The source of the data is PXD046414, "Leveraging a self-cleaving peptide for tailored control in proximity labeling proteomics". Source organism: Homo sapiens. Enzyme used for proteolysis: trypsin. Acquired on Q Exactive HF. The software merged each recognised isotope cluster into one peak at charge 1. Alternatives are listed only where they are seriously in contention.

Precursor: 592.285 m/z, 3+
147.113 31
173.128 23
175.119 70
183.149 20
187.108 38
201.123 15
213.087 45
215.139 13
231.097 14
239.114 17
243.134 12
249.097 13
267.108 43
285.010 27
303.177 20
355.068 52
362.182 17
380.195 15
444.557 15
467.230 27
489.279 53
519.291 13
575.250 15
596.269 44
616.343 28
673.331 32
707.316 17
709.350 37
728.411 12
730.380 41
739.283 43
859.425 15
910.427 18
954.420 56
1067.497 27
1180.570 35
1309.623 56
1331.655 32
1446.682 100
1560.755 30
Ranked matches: {"DVGRPN[Deamidated]FEEGGPTSVGR": "50%", "DVGRPNFEEGGPTSVGR isolated at M+1": "15%"}
The 1 Da shift has two readings: isotope or deamidation.
Measured neutral mass: 1773.833 Da
Ion assignments for the first candidate: [(175.119, "y1"), (519.291, "y5"), (616.343, "y6"), (730.380, "y8"), (859.425, "y9"), (1560.755, "y15"), (187.108, "a2")]